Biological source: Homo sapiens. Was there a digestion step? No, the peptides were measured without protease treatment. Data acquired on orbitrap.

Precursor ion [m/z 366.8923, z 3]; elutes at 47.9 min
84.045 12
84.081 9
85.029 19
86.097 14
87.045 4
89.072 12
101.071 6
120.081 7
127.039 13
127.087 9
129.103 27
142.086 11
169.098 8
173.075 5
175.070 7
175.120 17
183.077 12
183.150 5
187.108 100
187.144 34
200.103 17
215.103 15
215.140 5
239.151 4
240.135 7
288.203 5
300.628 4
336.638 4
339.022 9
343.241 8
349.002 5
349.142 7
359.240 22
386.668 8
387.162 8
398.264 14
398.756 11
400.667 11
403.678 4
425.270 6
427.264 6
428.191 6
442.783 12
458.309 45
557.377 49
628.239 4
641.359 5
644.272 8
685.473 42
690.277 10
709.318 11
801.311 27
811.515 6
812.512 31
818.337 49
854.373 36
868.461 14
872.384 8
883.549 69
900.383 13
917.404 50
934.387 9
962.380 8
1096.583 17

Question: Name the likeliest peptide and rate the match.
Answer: DVAQKVVALR (99%)

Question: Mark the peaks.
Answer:
84.045 → imm. Q-NH3
84.081 → imm. K-NH3
86.097 → imm. L/I
101.071 → imm. Q
175.120 → y1
187.108 → a2
215.103 → b2
288.203 → y2
343.241 → y6++
359.240 → y3
398.756 → y7-NH3++
427.264 → int(VAQK)
458.309 → y4
557.377 → y5
641.359 → b6
685.473 → y6

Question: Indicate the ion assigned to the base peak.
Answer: At m/z 187.108: a2, corresponding to the first 2 residues (DV), charge 1+, minus CO.

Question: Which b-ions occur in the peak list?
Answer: b2 and b6.

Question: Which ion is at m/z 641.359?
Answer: m/z 641.359: b6, the first 6 residues (DVAQKV), charge 1+.

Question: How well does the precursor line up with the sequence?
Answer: Calculated m/z: 366.8925; error: -0.6 ppm.